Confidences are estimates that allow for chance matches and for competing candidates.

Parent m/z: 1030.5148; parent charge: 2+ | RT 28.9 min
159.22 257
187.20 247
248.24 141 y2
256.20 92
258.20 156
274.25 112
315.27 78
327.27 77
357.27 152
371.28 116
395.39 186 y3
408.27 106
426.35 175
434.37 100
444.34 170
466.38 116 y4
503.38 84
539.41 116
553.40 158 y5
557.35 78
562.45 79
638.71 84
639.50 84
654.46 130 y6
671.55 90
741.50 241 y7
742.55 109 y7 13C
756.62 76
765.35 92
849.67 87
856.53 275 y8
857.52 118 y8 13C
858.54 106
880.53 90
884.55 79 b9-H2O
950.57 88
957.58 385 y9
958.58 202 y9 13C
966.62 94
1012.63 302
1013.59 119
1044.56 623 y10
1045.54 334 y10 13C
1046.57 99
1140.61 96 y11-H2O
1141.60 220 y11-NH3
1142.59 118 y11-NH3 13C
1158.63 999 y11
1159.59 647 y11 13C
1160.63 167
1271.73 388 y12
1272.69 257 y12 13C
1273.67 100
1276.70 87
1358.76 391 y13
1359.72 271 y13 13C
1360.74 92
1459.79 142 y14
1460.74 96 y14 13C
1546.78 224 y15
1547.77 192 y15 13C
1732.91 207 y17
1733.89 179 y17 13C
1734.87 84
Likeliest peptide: AQKSVSTSLNSTDSTSAFTK
Probability: 0.99
Other possibilities: none close
Modified residues: none
Elemental formula: C85H142N24O35
Theoretical neutral mass: 2059.0069 Da
Precursor mass error: +3.9 ppm
Explained intensity: 65%
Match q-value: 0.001
Measured neutral mass: 2059.015 Da

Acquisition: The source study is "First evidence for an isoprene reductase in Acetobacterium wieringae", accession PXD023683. Conditions of this sample: organism: enrichment culture (Acetobacterium wieringae and Comamonas sp.); material: cells; medium: H2/bicarbonate minimal medium; treatment: no isoprene; time: 10 days. Digest: trypsin. Note that the data were acquired on Orbitrap Fusion Lumos with HCD fragmentation. Fragment tolerance: 0.5 m/z.